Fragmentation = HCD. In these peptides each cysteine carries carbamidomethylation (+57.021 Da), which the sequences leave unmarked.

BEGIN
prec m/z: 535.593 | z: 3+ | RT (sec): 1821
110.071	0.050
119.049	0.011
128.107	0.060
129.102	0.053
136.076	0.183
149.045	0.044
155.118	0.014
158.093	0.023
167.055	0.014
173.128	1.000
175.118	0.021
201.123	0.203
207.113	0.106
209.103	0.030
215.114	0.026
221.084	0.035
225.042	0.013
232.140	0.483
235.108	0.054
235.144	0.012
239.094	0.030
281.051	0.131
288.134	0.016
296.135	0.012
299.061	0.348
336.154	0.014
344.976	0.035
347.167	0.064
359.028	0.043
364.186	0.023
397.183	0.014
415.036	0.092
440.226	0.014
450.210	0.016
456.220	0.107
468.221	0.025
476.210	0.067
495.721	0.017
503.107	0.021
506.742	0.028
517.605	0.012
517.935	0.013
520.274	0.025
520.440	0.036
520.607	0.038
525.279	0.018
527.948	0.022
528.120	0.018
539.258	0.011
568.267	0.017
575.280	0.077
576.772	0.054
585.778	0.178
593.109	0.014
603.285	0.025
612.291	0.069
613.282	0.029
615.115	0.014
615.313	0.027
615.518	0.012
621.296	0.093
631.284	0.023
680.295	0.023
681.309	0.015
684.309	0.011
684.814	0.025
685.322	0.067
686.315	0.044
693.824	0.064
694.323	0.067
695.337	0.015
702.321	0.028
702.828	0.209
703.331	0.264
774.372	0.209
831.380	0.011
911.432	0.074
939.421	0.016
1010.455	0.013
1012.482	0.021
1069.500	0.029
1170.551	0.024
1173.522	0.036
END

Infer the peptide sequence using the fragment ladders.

The neutral mass of the precursor (m/z 535.593, 3+) is 1603.757 Da.

y ions read from the C-terminal end; the starting point is water plus a proton (19.018):
y1 175.118: +156.100 = R
y2 232.140: +57.022 = G
y3 347.167: +115.027 = D
y4 476.210: +129.043 = E
y5 575.280: +99.070 = V
y6 703.331: +128.051 = Q
y7 774.372: +71.041 = A
y8 911.432: +137.060 = H
y9 1012.482: +101.050 = T
y10 1069.500: +57.018 = G
y11 1170.551: +101.051 = T
What remains between the final y ion and the whole peptide (MH+)? 434.21 = residues not identified by this step

The b series goes from the N-terminus, and its starting value is a proton (1.007):
b2 201.123: +200.116 = perhaps L/I + S, or T + V (order unknown)
b3 364.186: +163.063 = Y

Given the precursor mass, the b ion at 364.186 and the y ion at 1170.551 break bonds that are 71.03 apart: A

Sequence with mass gaps: {200.116}YATGTHAQVEDGR.

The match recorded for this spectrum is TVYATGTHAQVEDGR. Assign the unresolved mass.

- TV: calculated 200.116, observed 200.116
Total: 1603.759 Da calculated, 1603.757 Da from the precursor.

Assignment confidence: 0.99
Annotated peaks: 175.118 y1, 232.140 y2, 347.167 y3, 476.210 y4, 575.280 y5, 703.331 y6, 774.372 y7, 911.432 y8, 456.220 y8^2, 1012.482 y9, 506.742 y9^2, 1069.500 y10, 1170.551 y11, 585.778 y11^2, 621.296 y12^2, 702.828 y13^2, 201.123 b2, 364.186 b3, 158.093 y1-NH3, 215.114 y2-NH3, 685.322 y6-H2O, 686.315 y6-NH3, 576.772 y11-H2O^2, 612.291 y12-H2O^2, 693.824 y13-H2O^2, 173.128 a2, 207.113 int(YA-CO), 209.103 int(HA), 235.108 int(YA), 296.135 int(GTH), 336.154 int(YAT), 397.183 int(TGTH), 110.071 immonium H, 136.076 immonium Y, 694.323 y13-H2O^2 iso1